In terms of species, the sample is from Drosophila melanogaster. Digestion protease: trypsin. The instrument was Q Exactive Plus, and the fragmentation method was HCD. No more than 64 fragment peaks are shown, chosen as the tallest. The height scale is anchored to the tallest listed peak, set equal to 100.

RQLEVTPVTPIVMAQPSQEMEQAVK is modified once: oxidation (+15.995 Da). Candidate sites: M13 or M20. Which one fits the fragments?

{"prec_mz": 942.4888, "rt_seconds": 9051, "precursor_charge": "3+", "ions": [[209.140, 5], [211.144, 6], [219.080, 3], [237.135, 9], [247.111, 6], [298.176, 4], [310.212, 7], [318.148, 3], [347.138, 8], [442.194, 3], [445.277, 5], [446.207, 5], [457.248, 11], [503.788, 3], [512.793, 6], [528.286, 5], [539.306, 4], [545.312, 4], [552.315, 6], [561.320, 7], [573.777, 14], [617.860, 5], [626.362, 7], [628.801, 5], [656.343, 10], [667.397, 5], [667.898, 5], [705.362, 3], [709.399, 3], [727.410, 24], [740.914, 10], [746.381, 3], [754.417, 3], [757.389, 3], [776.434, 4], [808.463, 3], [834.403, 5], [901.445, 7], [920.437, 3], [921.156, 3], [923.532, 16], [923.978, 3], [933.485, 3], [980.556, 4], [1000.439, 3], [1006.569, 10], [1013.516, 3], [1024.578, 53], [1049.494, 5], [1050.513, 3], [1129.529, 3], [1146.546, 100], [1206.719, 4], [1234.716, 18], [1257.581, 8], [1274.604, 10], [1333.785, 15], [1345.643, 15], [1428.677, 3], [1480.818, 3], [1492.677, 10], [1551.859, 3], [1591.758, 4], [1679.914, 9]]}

Supporting ion data: y10++ at 573.777, y10+ at 1146.546 and y12+ at 1345.643. Fit: M13, not M20. The modification is on M13: RQLEVTPVTPIVM[Oxidation]AQPSQEMEQAVK.

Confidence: 99%
Labelled peaks:
211.144,int(PI)
219.080,int(M[Oxidation]A)
247.111,int(VM[Oxidation])
298.176,int(VTP)
310.212,int(PIV)
318.148,int(VM[Oxidation]A)
347.138,int(M[Oxidation]AQ)
442.194,int(PSQE)
445.277,y4+
446.207,int(VM[Oxidation]AQ)
457.248,int(PIVM[Oxidation])
503.788,b9-H2O++
512.793,b9++
528.286,int(PIVM[Oxidation]A)
552.315,b10-H2O++
561.320,b10++
573.777,y10++
617.860,b11++
626.362,b5+
628.801,y11-H2O++
656.343,int(PIVM[Oxidation]AQ)
667.397,b12++
667.898,b12++ iso1
705.362,y6+
709.399,b6-H2O+
727.410,b6+
740.914,b13++
776.434,b14++
834.403,y7+
901.445,y16++
921.156,precursor-CH4SO+++
923.532,b8+
1006.569,b9-H2O+
1024.578,b9+
1049.494,y9+
1129.529,y10-NH3+
1146.546,y10+
1206.719,a11+
1234.716,b11+
1257.581,y11-NH3+
1274.604,y11+
1333.785,b12+
1345.643,y12+
1428.677,y13-CH4SO+
1480.818,b13+
1492.677,y13+
1551.859,b14+
1591.758,y14+
1679.914,b15+